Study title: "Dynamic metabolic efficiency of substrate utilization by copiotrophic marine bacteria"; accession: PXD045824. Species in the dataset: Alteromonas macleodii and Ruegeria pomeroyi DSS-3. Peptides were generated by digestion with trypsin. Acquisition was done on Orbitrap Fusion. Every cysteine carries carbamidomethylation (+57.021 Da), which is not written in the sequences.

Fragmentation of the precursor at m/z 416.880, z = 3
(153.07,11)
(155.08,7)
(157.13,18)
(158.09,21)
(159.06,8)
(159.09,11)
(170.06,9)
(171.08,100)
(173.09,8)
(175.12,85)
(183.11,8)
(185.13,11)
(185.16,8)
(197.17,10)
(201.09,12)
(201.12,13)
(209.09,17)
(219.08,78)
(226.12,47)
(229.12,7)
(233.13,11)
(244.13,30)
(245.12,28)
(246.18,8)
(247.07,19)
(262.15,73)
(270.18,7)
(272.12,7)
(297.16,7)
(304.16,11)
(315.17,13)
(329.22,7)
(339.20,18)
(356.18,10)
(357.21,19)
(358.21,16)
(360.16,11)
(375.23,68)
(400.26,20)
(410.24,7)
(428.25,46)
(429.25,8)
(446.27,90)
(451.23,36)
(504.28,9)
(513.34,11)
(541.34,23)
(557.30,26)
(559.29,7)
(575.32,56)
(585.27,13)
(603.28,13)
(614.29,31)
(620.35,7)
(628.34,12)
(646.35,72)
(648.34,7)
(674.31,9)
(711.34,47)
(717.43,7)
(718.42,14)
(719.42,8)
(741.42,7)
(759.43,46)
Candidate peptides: {"DMDKLAEALSR": "99%"}
Chemical formula: C51H89N15O19S; Monoisotopic mass: 1247.6180 Da; Intensity explained: 62%; Bonds covered: 8 of 10; Protein match: methylmalonate-semialdehyde dehydrogenase (CoA acylating) (mmsA, Q5LRC6); Position in protein: 79-89; Precursor neutral mass: 1247.618 Da; Residues whose order the peaks leave open: D1-M2, D3-K4
Annotation:
m/z 157.13: internal LA-CO
m/z 158.09: y1-NH3
m/z 173.09: internal AE-CO
m/z 175.12: y1
m/z 183.11: internal LS-H2O
m/z 185.13: internal LA
m/z 201.09: internal AE
m/z 201.12: internal LS
m/z 219.08: a2
m/z 244.13: internal DK
m/z 245.12: y2-NH3
m/z 247.07: b2
m/z 262.15: y2
m/z 272.12: internal AEA
m/z 315.17: y6-NH3++
m/z 357.21: internal DKL
m/z 358.21: y3-NH3
m/z 375.23: y3
m/z 428.25: internal DKLA
m/z 429.25: y4-NH3
m/z 446.27: y4
m/z 557.30: y5-H2O
m/z 575.32: y5
m/z 585.27: b5-H2O
m/z 603.28: b5
m/z 628.34: y6-H2O
m/z 646.35: y6
m/z 674.31: b6
m/z 741.42: y7-H2O
m/z 759.43: y7